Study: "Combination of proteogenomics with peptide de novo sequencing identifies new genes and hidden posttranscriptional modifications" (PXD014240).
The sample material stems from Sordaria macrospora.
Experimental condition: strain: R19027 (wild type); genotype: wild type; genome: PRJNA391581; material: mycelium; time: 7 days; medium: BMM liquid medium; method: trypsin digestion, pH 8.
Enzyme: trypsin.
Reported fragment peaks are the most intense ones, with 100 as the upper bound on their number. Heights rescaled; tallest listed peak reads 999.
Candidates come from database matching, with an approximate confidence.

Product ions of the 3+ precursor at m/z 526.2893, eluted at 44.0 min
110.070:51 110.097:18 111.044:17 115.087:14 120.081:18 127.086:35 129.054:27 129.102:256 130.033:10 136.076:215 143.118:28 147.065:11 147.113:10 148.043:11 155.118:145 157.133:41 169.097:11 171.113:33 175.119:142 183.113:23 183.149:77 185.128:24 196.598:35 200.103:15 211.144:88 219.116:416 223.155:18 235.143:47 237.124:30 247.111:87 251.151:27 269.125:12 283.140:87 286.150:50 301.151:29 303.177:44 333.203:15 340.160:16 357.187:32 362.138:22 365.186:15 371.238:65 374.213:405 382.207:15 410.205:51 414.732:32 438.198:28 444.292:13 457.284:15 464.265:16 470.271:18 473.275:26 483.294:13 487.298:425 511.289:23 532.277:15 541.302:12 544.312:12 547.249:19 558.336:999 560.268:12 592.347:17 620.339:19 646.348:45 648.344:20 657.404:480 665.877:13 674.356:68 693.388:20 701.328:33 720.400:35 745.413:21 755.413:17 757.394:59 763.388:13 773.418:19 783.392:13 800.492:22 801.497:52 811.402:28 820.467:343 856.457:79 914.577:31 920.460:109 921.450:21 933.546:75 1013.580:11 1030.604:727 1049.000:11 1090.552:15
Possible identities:
1. M[Oxidation]VDGKPLYVALAQR, 99%
Modifications: oxidation on M1; Chemical formula: C70H117N19O20S; Precursor error: +1.1 ppm; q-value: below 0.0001; Protein match: Polyadenylate-binding protein (SMACR_03445, A0A8S8ZXM2); Location: 450-463; Species: Sordaria macrospora; Measured neutral mass: 1575.846 Da
Annotated peaks: 136.076 [imm(Y)], 143.118 [int VA-28], 157.133 [int AL-28], 171.113 [int VA], 175.119 [y1], 183.113 [b2-64], 183.149 [int PL-28], 185.128 [int AL], 200.103 [int AQ], 211.144 [int PL], 219.116 [a2], 247.111 [b2], 286.150 [y2-17], 301.151 [int DGK], 303.177 [y2], 357.187 [y3-17], 362.138 [b3], 374.213 [y3], 470.271 [y4-17], 473.275 [int PLYV], 487.298 [y4], 544.312 [int PLYVA], 547.249 [b5], 558.336 [y5], 657.404 [y6], 665.877 [y12^2], 693.388 [b7-64], 757.394 [b7], 820.467 [y7], 856.457 [b8-64], 920.460 [b8], 933.546 [y8], 1013.580 [y9-17], 1030.604 [y9], 1090.552 [b10]